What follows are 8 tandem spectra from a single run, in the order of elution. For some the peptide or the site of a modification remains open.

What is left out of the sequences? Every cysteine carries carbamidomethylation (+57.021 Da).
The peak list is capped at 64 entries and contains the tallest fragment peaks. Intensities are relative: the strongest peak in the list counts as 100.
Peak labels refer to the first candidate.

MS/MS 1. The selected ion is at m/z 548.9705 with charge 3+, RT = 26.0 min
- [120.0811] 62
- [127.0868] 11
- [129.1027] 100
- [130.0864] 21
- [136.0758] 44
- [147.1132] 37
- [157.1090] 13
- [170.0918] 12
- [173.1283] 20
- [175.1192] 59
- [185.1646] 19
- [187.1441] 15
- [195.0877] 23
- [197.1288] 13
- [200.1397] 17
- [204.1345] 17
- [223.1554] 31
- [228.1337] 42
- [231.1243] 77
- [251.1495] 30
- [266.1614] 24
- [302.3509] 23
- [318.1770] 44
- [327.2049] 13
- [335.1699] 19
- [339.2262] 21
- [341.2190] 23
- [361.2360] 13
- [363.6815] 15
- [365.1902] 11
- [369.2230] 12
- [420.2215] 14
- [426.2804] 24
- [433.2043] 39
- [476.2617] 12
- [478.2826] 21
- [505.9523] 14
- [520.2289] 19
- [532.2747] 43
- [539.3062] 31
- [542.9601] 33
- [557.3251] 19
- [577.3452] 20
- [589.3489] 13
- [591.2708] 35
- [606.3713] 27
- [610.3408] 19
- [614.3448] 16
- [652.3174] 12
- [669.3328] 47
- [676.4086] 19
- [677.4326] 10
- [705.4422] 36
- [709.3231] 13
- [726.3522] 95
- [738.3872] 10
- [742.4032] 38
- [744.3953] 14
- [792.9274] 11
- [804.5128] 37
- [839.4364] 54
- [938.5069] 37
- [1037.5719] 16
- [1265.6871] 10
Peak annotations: 175.1192: y1, 744.3953: y13(2+), 426.2804: b4, 557.3251: b5, 614.3448: b6, 742.4032: b7, 157.1090: y1-H2O, 610.3408: y5-NH3, 539.3062: b5-H2O, 542.9601: p-NH3(3+), 120.0811: immonium F
Best match: RGIVMGQFQAPQRR picked at isotope +1
Match probability: 0.90
Other contenders: -
Modifications: none; Bond coverage: 6 of 13

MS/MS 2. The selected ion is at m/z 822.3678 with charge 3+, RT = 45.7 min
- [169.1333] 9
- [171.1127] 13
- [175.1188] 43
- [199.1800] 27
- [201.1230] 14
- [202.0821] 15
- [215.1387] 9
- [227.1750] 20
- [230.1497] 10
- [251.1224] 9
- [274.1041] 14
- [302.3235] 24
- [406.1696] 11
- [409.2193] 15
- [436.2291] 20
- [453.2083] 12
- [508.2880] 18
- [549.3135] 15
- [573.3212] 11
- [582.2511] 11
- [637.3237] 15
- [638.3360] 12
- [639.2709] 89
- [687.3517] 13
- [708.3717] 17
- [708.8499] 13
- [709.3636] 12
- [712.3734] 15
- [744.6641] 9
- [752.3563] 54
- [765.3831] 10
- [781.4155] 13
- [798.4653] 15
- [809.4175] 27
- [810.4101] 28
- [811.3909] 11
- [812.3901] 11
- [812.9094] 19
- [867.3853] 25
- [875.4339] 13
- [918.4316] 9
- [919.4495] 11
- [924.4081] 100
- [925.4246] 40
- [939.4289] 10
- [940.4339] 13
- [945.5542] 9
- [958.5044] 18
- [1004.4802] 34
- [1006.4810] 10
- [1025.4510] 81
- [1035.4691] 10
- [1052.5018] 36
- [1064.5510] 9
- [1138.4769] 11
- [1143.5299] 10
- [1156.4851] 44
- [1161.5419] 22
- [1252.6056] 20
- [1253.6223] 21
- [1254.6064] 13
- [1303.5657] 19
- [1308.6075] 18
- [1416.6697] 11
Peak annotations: 175.1188: y1, 453.2083: y3, 582.2511: y4, 639.2709: y5, 752.3563: y6, 867.3853: y7, 924.4081: y8, 1025.4510: y9, 1156.4851: y10, 1303.5657: y11, 230.1497: b2, 573.3212: b5, 918.4316: b8, 1161.5419: b10, 1308.6075: b11, 1138.4769: y10-H2O, 1143.5299: b10-H2O, 171.1127: int. IG, 215.1387: int. TL, 274.1041: int. TGD
Best match: TKETLTEDGWFMTGDIGEYDR picked at isotope +1
Match probability: 0.99
Other contenders: -
Modifications: none; Bond coverage: 13 of 20

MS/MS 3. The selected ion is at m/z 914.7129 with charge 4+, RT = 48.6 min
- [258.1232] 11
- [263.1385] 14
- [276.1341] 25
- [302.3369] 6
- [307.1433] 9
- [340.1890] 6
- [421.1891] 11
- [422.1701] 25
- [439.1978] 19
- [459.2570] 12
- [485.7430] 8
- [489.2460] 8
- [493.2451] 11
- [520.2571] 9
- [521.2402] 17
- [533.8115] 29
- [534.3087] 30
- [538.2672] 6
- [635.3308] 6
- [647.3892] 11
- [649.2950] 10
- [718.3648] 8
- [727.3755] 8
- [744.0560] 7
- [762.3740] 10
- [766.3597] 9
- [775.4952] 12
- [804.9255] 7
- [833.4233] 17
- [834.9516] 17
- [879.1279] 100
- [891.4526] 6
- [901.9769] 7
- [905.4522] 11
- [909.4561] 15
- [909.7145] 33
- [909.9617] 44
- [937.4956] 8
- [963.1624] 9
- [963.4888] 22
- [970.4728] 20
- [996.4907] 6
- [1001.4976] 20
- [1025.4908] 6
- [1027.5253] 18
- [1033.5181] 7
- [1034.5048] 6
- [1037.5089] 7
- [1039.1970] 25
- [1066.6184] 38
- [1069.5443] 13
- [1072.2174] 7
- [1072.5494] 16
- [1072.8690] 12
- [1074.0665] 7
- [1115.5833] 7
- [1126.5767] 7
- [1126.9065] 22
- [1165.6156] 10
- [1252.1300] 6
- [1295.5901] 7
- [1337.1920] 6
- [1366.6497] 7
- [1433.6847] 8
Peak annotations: 534.3087: y4, 647.3892: y5, 775.4952: y6, 1066.6184: y9, 533.8115: y9(2+), 1252.1300: y22(2+), 1337.1920: y24(2+), 963.4888: y26(3+), 1072.5494: y29(3+), 1126.9065: y30(3+), 276.1341: b2, 439.1978: b3, 538.2672: b4, 727.3755: y13-NH3(2+), 258.1232: b2-H2O, 421.1891: b3-H2O, 422.1701: b3-NH3, 520.2571: b4-H2O, 521.2402: b4-NH3, 1034.5048: b18-NH3(2+), 909.7145: p-H2O(4+), 909.9617: p-NH3(4+), 263.1385: int. YV
Best match: QFYVIDSQGLLTADRDDFVN[+0.9840]GTMPGHKLPYVR picked at isotope +2
Match probability: 0.55
Other contenders: QFYVIDSQGLLTADRDDFVNGTMPGHKLPYVR picked at isotope +3 0.35
Deamidation and a 13C precursor both add about 1 Da.

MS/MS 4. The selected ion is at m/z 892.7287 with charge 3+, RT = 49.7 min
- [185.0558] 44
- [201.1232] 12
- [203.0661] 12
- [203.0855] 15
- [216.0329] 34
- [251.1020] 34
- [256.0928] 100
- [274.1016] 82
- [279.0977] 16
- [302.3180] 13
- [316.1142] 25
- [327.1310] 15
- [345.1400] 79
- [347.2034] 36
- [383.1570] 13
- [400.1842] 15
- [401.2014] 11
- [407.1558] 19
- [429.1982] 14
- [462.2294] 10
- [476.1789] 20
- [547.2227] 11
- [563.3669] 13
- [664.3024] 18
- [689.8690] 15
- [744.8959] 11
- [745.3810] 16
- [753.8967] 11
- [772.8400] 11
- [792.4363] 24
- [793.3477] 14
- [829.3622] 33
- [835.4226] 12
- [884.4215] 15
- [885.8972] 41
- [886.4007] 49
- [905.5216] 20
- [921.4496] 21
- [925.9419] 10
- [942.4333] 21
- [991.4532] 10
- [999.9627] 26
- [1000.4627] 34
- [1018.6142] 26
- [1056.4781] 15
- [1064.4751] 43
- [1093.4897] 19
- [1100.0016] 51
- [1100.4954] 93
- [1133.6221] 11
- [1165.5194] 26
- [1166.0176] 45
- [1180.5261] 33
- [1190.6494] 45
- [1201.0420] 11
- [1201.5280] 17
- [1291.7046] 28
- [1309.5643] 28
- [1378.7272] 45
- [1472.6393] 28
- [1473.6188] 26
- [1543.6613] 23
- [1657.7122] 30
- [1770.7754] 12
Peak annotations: 347.2034: y3, 462.2294: y4, 664.3024: y6, 793.3477: y7, 921.4496: y8, 1093.4897: y10, 1180.5261: y11, 1309.5643: y12, 1472.6393: y13, 1543.6613: y14, 1657.7122: y15, 829.3622: y15(2+), 1770.7754: y16, 885.8972: y16(2+), 942.4333: y17(2+), 999.9627: y18(2+), 1064.4751: y19(2+), 1100.0016: y20(2+), 1165.5194: y21(2+), 1201.0420: y22(2+), 203.0661: b2, 274.1016: b3, 345.1400: b4, 476.1789: b5, 547.2227: b6, 991.4532: y18-NH3(2+), 185.0558: b2-H2O, 256.0928: b3-H2O, 327.1310: b4-H2O, 203.0855: int. AM, 316.1142: int. AED, 429.1982: int. AEDI, 886.4007: y16(2+) M+1, 1000.4627: y18(2+) M+1, 1100.4954: y20(2+) M+1, 1166.0176: y21(2+) M+1
Best match: DSAAMAEDIINAYESGDKEAMDTAR picked at isotope +2
Match probability: 0.99
Other contenders: -
Modifications: none; Bond coverage: 19 of 24

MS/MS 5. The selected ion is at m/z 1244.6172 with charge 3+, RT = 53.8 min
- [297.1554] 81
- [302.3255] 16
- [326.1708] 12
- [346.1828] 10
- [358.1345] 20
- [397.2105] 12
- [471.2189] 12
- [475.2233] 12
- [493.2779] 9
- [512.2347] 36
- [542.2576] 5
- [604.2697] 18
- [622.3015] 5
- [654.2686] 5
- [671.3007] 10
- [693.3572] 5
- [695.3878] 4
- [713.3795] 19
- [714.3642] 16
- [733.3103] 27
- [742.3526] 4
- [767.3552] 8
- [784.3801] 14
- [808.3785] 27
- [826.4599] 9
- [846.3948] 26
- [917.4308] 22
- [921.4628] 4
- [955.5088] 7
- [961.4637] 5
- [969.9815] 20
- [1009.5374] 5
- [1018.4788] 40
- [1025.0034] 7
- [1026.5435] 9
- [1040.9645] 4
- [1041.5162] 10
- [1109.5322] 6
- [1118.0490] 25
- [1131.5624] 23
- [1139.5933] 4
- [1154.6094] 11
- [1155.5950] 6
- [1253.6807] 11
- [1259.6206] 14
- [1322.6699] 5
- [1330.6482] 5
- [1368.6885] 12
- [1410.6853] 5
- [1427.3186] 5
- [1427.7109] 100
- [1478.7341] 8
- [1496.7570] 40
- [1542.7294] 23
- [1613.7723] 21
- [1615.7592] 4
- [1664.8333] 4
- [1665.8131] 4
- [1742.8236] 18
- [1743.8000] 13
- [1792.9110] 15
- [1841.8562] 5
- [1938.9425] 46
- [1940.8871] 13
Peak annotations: 346.1828: y3, 475.2233: y4, 604.2697: y5, 733.3103: y6, 846.3948: y7, 917.4308: y8, 1018.4788: y9, 1131.5624: y10, 1259.6206: y11, 1330.6482: y12, 1427.7109: y13, 714.3642: y13(2+), 1542.7294: y14, 1613.7723: y15, 1742.8236: y16, 1841.8562: y17, 921.4628: y17(2+), 1938.9425: y18, 969.9815: y18(2+), 1118.0490: y21(2+), 358.1345: b3, 471.2189: b4, 542.2576: b5, 671.3007: b6, 784.3801: b7, 1041.5162: b9, 1154.6094: b10, 1253.6807: b11, 1368.6885: b12, 1496.7570: b14, 1664.8333: b16, 1792.9110: b17, 1410.6853: y13-NH3, 961.4637: y18-NH3(2+), 1025.0034: y19-H2O(2+), 1109.5322: y21-NH3(2+), 654.2686: b6-NH3, 767.3552: b7-NH3, 1478.7341: b14-H2O, 297.1554: int. PAQ, 326.1708: int. PVE, 397.2105: int. PVEA, 493.2779: int. PAQPV, 512.2347: int. PVEAD
Best match: DNQIAELKELVDGAPAQPVEADPAQLTALEEENGR picked at isotope +1
Match probability: 0.99
Other contenders: -
Modifications: none; Bond coverage: 27 of 34

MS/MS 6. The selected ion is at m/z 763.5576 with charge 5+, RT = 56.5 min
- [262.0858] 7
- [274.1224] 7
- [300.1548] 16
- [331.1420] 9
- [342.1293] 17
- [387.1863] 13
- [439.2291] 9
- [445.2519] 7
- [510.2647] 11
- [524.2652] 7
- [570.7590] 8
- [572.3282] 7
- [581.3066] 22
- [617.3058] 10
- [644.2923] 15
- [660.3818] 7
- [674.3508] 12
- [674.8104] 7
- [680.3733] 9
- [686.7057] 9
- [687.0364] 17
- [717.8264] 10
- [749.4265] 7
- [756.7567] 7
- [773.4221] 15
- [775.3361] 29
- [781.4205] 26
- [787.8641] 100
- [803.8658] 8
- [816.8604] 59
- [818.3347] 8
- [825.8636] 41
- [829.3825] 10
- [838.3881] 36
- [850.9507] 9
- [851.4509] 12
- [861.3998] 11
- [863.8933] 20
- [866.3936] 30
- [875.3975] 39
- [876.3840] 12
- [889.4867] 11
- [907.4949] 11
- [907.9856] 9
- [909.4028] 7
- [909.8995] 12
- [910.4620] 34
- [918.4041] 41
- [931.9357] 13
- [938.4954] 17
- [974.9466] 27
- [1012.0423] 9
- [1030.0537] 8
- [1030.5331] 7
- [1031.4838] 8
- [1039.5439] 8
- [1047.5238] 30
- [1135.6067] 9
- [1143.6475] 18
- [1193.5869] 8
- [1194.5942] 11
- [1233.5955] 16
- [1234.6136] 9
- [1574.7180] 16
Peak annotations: 439.2291: y3, 510.2647: y4, 581.3066: y5, 680.3733: y6, 781.4205: y7, 910.4620: y8, 1047.5238: y9, 524.2652: y9(2+), 1233.5955: y10, 617.3058: y10(2+), 674.8104: y11(2+), 1574.7180: y13, 787.8641: y13(2+), 838.3881: y14(2+), 918.4041: y15(2+), 974.9466: y16(2+), 1031.4838: y17(2+), 300.1548: b3, 387.1863: b4, 570.7590: b11(2+), 644.2923: b12(2+), 717.8264: b13(2+), 775.3361: b14(2+), 825.8636: b15(2+), 875.3975: b16(2+), 931.9357: b17(2+), 829.3825: y14-H2O(2+), 909.4028: y15-H2O(2+), 909.8995: y15-NH3(2+), 816.8604: b15-H2O(2+), 866.3936: b16-H2O(2+), 262.0858: int. CT, 274.1224: int. LC, 342.1293: int. PED
Best match: DALSGKNDHMAFFDTVILCTPEDWHETVAAYTR picked at isotope +3
Match probability: 0.99
Other contenders: -
Modifications: only the fixed ones; Bond coverage: 21 of 32

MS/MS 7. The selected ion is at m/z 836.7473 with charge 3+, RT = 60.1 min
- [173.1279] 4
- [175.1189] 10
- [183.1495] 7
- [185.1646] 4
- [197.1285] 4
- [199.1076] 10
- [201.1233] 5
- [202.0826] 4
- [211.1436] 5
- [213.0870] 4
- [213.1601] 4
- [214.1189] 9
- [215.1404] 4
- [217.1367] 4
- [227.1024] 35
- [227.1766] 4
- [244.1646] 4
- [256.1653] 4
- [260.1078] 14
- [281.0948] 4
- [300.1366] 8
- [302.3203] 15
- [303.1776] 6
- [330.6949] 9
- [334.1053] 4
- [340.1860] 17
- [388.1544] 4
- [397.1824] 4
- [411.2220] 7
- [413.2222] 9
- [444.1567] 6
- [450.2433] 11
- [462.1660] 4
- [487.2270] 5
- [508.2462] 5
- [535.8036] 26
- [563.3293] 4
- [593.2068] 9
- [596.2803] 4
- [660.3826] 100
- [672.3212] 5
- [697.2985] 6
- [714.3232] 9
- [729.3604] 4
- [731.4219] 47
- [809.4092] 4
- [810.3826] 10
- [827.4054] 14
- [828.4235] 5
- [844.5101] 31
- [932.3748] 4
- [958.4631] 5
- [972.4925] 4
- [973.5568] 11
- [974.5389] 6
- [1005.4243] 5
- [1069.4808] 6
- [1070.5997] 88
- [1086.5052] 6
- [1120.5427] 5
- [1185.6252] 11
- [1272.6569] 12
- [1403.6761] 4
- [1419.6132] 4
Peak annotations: 175.1189: y1, 303.1776: y2, 450.2433: y3, 563.3293: y4, 660.3826: y5, 330.6949: y5(2+), 731.4219: y6, 844.5101: y7, 1070.5997: y9, 535.8036: y9(2+), 1185.6252: y10, 1272.6569: y11, 214.1189: b2, 714.3232: b7, 827.4054: b8, 1086.5052: b11, 397.1824: b4-H2O, 697.2985: b7-NH3, 810.3826: b8-NH3, 1069.4808: b11-NH3, 183.1495: int. PI-CO, 199.1076: int. PE-CO, 202.0826: int. NS, 211.1436: int. PI, 213.0870: int. DP, 227.1024: int. PE, 260.1078: int. MGA, 300.1366: int. PMA, 340.1860: int. PEL, 411.2220: int. PELA, 413.2222: int. PMAI
Best match: VNSNPMAIMGAM[+15.9949]SDPELAPIFQR picked at isotope +3
Match probability: 0.90
Other contenders: -
Modifications: oxidation on M12; Bond coverage: 14 of 22

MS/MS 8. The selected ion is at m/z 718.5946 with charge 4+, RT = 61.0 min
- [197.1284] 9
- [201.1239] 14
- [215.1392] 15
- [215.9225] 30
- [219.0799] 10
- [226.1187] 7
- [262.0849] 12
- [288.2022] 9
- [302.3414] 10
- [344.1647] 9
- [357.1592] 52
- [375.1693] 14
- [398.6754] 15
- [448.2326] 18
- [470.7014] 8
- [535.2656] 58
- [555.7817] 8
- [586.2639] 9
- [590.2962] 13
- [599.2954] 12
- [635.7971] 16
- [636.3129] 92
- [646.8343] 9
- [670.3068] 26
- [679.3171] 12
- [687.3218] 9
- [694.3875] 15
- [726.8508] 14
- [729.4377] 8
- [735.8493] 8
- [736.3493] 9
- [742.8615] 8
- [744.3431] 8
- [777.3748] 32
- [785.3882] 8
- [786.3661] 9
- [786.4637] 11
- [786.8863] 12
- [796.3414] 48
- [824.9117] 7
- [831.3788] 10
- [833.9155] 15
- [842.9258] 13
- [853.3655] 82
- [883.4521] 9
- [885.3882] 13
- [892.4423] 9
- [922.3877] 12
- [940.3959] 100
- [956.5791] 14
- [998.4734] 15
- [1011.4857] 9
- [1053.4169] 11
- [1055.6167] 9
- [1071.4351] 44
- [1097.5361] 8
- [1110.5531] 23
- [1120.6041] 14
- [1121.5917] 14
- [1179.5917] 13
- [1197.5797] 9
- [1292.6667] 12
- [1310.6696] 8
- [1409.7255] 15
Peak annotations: 288.2022: y2, 448.2326: y3, 535.2656: y4, 636.3129: y5, 796.3414: y6, 398.6754: y6(2+), 853.3655: y7, 940.3959: y8, 470.7014: y8(2+), 215.1392: b2, 375.1693: b3, 742.8615: b13(2+), 842.9258: b15(2+), 922.3877: y8-H2O, 197.1284: b2-H2O, 357.1592: b3-H2O, 777.3748: b14-H2O(2+), 833.9155: b15-H2O(2+), 883.4521: b16-H2O(2+), 201.1239: int. SL, 262.0849: int. TC
Best match: LTCPTYGDLNHLVSLVM[+15.9949]SGCTSCLR picked at isotope +1
Match probability: 0.90
Other contenders: -
Modifications: oxidation on M17; Bond coverage: 11 of 24; Protein match: Tubulin beta chain (QR46_4886, A0A132NM57)

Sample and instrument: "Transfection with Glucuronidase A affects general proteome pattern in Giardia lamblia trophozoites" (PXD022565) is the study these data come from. The sample was prepared from Giardia duodenalis assemblage B. The study tests how stable transfection with a plasmid expressing a foreign gene (E. coli glucuronidase A, GusA, with a puromycin resistance marker) changes the whole proteome of Giardia lamblia WBC6 trophozoites. Untransfected and GusA-transfected trophozoites were compared by label-free shotgun proteomics with three biological replicates each and three repeat injections. Experimental condition: strain: WBC6; material: trophozoites; genotype: wild type (untransfected); medium: modified TYI-S-33. The protease here was trypsin. Fragmentation: HCD; instrument: Q Exactive HF.